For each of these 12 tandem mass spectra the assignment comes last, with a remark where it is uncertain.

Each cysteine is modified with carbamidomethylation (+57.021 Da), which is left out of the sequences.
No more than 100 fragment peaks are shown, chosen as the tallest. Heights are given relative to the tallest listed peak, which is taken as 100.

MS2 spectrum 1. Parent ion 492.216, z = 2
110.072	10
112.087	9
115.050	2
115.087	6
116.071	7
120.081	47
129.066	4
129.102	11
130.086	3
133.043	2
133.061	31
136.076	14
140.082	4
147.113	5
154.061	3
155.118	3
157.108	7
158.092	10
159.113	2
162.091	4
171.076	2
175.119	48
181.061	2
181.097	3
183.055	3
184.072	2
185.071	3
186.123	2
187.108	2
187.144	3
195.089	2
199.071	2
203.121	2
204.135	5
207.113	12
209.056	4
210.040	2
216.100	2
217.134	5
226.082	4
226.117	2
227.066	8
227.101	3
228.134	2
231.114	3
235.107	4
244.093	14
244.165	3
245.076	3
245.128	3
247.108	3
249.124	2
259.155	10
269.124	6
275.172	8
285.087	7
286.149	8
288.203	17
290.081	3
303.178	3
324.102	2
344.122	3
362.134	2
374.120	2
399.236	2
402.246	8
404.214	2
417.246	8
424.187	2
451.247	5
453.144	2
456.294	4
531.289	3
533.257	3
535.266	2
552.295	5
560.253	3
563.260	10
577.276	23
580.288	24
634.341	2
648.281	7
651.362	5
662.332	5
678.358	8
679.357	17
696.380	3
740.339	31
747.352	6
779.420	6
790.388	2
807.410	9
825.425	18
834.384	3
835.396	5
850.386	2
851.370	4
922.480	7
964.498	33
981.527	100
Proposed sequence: DQYCELR
Probability correct: 0.90
Mods: only the fixed ones; Measured neutral mass: 982.417 Da; Order not fixed by the main ion series: D1-Q2
Assignments: 175.119 -> y1+; 740.339 -> y5+; 577.276 -> y4+; 288.203 -> y2+; 244.093 -> b2+; 136.076 -> Imm-Y; 158.092 -> y1-NH3+; 112.087 -> Imm-R-NH3; 227.066 -> b2-NH3+; 417.246 -> y3+; 157.108 -> y1-H2O+; 851.370 -> y6-NH3+; 226.082 -> b2-H2O+; 560.253 -> y4-NH3+; 133.043 -> Imm-C(cam); 453.144 -> YCE internal; 850.386 -> y6-H2O+; 216.100 -> a2+; 399.236 -> y3-H2O+

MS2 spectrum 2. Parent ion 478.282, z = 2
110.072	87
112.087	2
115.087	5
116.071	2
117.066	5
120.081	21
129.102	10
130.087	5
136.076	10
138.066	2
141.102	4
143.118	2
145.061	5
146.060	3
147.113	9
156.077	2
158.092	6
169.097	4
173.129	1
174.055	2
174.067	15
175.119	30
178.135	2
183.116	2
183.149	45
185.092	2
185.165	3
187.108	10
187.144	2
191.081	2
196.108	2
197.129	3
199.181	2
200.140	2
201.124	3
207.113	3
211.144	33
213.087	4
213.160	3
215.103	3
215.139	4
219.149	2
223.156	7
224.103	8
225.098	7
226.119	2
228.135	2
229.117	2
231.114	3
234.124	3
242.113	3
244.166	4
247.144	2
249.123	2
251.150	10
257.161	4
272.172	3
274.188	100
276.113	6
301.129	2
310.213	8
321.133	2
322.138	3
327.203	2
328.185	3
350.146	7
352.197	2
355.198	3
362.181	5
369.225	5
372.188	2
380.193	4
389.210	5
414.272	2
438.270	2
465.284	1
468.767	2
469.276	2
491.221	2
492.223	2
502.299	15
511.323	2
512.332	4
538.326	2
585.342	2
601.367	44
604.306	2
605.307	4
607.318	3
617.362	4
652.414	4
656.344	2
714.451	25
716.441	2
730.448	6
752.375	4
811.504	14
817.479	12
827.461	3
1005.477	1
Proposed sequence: GSPLVIDVR
Probability correct: 0.98
Mods: none; Measured neutral mass: 954.549 Da; Order not fixed by the main ion series: G1-S2
Assignments: 274.188 -> y2+; 601.367 -> y5+; 175.119 -> y1+; 714.451 -> y6+; 502.299 -> y4+; 811.504 -> y7+; 224.103 -> b3-H2O+; 310.213 -> PLV internal; 158.092 -> y1-NH3+; 117.066 -> a2+; 145.061 -> b2+; 389.210 -> y3+; 257.161 -> y2-NH3+; 242.113 -> b3+; 328.185 -> VID internal; 355.198 -> b4+; 327.203 -> a4+; 538.326 -> PLVID internal; 469.276 -> p-H2O++; 372.188 -> y3-NH3+; 112.087 -> Imm-R-NH3

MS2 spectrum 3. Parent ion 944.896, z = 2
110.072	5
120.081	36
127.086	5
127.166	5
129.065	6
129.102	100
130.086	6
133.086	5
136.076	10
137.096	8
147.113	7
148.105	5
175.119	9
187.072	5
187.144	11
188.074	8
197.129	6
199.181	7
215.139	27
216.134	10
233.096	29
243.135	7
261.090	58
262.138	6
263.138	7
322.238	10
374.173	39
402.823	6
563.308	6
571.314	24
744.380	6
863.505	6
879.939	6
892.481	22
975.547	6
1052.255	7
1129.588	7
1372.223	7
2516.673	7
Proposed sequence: unassigned
Measured neutral mass: 1887.777 Da

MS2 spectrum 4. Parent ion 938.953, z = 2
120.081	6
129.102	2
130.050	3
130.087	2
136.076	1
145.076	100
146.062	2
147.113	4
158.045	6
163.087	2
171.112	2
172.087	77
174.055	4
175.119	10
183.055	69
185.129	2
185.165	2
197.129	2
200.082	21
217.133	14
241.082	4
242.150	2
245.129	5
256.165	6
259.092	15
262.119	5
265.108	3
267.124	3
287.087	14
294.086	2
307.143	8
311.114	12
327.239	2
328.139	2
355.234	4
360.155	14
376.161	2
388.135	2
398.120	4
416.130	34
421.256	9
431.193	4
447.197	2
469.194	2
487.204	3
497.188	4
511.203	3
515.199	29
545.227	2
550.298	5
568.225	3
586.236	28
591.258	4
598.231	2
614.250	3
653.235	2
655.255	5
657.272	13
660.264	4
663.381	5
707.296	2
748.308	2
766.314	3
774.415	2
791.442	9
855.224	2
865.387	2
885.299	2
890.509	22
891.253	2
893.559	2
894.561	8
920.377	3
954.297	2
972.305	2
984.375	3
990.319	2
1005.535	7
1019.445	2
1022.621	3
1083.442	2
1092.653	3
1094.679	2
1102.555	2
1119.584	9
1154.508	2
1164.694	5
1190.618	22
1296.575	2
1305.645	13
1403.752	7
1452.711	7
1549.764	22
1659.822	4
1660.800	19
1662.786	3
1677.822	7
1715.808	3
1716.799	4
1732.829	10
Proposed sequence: no reliable match
Measured neutral mass: 1875.891 Da

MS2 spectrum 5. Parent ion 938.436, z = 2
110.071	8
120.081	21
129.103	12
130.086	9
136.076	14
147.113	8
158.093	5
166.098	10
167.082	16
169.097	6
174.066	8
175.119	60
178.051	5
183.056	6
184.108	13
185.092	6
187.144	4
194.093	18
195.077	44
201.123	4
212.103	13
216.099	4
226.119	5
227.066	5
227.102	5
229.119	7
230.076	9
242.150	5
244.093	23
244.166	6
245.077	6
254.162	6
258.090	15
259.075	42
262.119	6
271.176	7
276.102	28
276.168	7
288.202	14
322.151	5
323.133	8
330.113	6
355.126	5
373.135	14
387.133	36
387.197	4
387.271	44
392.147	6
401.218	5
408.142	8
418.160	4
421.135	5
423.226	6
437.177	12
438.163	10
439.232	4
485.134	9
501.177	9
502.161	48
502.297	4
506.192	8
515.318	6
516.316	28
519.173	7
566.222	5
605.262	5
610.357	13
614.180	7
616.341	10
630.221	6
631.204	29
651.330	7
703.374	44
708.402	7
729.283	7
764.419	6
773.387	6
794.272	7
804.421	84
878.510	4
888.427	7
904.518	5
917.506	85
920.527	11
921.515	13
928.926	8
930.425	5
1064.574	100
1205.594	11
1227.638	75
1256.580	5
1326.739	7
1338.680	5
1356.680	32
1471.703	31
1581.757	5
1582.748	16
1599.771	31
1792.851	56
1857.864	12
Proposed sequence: no confident match
Measured neutral mass: 1874.857 Da

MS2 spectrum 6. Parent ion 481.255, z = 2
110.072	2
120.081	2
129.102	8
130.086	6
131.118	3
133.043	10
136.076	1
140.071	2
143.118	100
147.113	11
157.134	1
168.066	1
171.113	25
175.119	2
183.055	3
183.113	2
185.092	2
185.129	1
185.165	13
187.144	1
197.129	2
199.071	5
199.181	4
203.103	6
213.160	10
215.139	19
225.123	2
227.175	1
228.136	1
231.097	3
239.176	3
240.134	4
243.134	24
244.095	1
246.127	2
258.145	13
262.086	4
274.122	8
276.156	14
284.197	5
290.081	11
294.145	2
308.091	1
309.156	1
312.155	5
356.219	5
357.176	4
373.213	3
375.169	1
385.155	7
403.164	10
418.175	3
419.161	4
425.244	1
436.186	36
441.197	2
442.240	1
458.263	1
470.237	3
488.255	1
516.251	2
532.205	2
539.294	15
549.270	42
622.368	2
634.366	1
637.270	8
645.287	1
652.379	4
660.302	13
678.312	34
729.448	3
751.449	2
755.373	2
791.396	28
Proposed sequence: GLLELCEK
Probability correct: 0.95
Mods: only the fixed ones; Measured neutral mass: 960.495 Da; Order not fixed by the main ion series: G1-L2
Assignments: 143.118 -> a2+; 549.270 -> y4+; 436.186 -> y3+; 678.312 -> y5+; 791.396 -> y6+; 171.113 -> b2+; 243.134 -> LE internal; 215.139 -> LE-CO internal; 276.156 -> y2+; 660.302 -> y5-H2O+; 258.145 -> y2-H2O+; 147.113 -> y1+; 290.081 -> CE internal; 403.164 -> ELC internal; 133.043 -> Imm-C(cam); 129.102 -> y1-H2O+; 274.122 -> LC internal; 385.155 -> ELC-H2O internal; 130.086 -> y1-NH3+; 284.197 -> b3+; 356.219 -> LLE internal; 419.161 -> y3-NH3+; 199.181 -> LL-CO internal; 262.086 -> CE-CO internal; 418.175 -> y3-H2O+; 246.127 -> LC-CO internal; 225.123 -> LE-H2O internal; 532.205 -> ELCE internal; 516.251 -> LELC internal; 227.175 -> LL internal

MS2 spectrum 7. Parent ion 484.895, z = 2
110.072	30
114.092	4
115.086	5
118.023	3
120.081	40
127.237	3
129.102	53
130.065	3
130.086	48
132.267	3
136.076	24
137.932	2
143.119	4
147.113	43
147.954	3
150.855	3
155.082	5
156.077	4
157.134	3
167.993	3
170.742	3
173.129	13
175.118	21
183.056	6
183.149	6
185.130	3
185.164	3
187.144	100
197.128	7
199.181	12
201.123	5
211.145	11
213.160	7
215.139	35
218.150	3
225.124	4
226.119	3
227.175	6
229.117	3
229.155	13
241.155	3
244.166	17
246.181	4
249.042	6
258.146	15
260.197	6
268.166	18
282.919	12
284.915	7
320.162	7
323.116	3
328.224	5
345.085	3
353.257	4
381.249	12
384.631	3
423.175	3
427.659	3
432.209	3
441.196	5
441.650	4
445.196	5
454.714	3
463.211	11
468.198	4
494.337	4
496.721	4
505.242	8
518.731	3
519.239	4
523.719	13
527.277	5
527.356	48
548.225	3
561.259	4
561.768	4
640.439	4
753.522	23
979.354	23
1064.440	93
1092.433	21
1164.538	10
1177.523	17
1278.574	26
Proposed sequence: unknown
Measured neutral mass: 967.775 Da

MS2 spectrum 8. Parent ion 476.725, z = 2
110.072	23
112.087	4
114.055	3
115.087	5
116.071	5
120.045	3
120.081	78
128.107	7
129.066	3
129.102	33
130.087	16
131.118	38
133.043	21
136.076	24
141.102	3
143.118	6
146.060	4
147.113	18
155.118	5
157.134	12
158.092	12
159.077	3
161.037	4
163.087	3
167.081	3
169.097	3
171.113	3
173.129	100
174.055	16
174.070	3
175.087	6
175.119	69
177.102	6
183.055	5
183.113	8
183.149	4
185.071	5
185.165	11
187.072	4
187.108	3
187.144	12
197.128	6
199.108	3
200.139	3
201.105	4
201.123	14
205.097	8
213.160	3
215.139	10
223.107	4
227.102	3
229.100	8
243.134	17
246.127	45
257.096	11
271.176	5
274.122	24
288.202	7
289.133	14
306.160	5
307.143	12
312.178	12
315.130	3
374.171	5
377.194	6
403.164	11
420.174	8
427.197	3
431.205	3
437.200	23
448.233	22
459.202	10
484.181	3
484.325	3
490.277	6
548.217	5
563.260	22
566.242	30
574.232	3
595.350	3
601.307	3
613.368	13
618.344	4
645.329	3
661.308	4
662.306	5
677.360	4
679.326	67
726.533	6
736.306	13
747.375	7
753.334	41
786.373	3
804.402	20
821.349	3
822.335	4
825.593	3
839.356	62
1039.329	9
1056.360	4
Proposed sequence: ICLEMMR
Probability correct: 0.98
Mods: only the fixed ones; Measured neutral mass: 951.435 Da; Order not fixed by the main ion series: none
Assignments: 175.119 -> y1+; 679.326 -> y5+; 839.356 -> y6+; 246.127 -> a2+; 566.242 -> y4+; 274.122 -> b2+; 437.200 -> y3+; 133.043 -> Imm-C(cam); 289.133 -> y2-NH3+; 158.092 -> y1-NH3+; 403.164 -> CLE internal; 306.160 -> y2+; 374.171 -> LEM internal; 662.306 -> y5-NH3+; 112.087 -> Imm-R-NH3; 822.335 -> y6-NH3+; 821.349 -> y6-H2O+

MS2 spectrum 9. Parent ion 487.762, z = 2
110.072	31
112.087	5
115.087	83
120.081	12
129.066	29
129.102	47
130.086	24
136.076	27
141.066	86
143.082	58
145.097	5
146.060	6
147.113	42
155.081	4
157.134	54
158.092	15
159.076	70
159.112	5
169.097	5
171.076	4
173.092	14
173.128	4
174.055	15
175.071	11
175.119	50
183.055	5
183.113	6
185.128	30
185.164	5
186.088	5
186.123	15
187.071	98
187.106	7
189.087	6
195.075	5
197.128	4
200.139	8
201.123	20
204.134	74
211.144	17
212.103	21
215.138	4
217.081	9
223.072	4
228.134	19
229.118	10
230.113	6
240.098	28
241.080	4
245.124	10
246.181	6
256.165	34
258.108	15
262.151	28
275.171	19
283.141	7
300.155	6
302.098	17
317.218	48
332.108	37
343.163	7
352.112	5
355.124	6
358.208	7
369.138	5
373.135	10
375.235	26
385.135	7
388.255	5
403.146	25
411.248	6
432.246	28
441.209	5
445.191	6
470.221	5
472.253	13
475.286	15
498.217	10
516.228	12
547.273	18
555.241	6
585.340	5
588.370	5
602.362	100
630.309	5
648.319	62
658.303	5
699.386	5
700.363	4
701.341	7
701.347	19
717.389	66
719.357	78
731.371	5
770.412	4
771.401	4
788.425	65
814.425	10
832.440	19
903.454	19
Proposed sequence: EQELSLAGK
Probability correct: 0.90
Mods: none; Measured neutral mass: 973.509 Da; Order not fixed by the main ion series: E1-Q2
Assignments: 204.134 -> y2+; 129.102 -> y1-H2O+; 147.113 -> y1+; 240.098 -> b2-H2O+; 130.086 -> y1-NH3+; 275.171 -> y3+; 258.108 -> b2+; 186.123 -> y2-H2O+; 475.286 -> y5+; 187.106 -> y2-NH3+; 230.113 -> a2+; 369.138 -> b3-H2O+; 388.255 -> y4+; 588.370 -> y6+; 241.080 -> b2-NH3+

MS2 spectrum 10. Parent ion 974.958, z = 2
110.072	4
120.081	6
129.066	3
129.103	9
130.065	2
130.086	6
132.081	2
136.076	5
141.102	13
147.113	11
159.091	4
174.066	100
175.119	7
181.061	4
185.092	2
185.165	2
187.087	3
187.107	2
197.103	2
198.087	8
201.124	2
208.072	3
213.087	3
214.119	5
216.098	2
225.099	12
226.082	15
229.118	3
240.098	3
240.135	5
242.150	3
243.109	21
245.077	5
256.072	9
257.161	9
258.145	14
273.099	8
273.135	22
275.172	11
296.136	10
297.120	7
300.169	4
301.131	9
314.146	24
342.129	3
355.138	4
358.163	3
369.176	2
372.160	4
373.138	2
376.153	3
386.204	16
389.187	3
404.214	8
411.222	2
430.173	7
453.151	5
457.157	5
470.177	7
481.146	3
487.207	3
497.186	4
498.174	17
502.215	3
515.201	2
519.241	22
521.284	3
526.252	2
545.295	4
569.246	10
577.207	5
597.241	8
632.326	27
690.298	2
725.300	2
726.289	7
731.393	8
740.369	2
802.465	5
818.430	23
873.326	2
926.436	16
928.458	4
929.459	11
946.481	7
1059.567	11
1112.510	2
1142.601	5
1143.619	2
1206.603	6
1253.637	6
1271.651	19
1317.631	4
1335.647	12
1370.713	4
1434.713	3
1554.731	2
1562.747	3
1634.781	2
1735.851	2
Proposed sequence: no peptide assigned
Measured neutral mass: 1947.901 Da

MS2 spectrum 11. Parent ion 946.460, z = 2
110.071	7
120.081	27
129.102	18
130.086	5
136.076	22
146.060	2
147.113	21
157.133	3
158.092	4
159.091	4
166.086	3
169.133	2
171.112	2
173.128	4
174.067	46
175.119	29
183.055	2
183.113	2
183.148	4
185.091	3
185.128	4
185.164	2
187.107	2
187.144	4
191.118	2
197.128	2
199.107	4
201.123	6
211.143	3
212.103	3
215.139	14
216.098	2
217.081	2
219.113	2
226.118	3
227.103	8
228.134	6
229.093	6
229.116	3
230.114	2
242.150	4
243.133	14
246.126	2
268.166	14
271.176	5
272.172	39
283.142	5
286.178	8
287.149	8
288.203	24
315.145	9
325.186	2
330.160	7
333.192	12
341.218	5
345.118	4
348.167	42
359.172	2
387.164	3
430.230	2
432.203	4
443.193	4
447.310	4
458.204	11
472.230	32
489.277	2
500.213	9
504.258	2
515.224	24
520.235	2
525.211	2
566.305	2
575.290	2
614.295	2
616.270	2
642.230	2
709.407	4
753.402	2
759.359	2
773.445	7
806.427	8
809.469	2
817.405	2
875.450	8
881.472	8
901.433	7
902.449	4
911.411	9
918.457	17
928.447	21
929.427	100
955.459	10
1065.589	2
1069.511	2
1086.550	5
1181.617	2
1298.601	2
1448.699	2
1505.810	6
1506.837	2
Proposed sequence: unassigned
Measured neutral mass: 1890.905 Da

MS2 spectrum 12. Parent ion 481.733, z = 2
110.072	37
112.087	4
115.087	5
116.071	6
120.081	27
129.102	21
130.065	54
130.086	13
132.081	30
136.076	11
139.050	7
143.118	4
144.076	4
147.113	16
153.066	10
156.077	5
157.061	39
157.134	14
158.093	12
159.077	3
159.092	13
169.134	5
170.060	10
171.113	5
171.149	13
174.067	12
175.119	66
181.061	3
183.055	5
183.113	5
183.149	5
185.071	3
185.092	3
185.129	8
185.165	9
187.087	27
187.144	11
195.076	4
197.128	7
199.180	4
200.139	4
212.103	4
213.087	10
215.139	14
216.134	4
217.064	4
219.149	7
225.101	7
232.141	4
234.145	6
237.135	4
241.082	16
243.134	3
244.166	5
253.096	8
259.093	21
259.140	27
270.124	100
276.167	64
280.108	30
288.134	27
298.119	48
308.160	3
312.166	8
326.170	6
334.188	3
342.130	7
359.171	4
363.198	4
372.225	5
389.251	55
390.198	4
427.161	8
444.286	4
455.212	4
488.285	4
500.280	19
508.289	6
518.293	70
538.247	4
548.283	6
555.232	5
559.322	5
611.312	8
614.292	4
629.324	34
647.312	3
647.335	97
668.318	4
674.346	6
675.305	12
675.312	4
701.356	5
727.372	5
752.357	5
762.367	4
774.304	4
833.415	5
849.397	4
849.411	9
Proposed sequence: EWEEITR
Probability correct: 0.98
Mods: none; Protein match: Exocyst complex component 7 (LOC118263296, A0A2H1X227); Measured neutral mass: 961.451 Da; Order not fixed by the main ion series: none
Assignments: 647.335 -> y5+; 518.293 -> y4+; 175.119 -> y1+; 276.167 -> y2+; 389.251 -> y3+; 298.119 -> b2-H2O+; 629.324 -> y5-H2O+; 288.134 -> a2+; 259.140 -> y2-NH3+; 500.280 -> y4-H2O+; 159.092 -> Imm-W; 158.093 -> y1-NH3+; 427.161 -> b3-H2O+; 833.415 -> y6+; 372.225 -> y3-NH3+; 112.087 -> Imm-R-NH3

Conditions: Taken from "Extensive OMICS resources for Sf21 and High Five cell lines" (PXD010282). Organisms in this study: Spodoptera frugiperda and Trichoplusia ni. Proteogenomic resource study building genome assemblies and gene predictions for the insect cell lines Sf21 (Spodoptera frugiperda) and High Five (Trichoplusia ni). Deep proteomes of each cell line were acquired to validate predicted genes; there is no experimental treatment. Peptides were generated by digestion with trypsin. These are deconvoluted peaks, so an ion of higher charge, the precursor included, can appear at its 1+ m/z.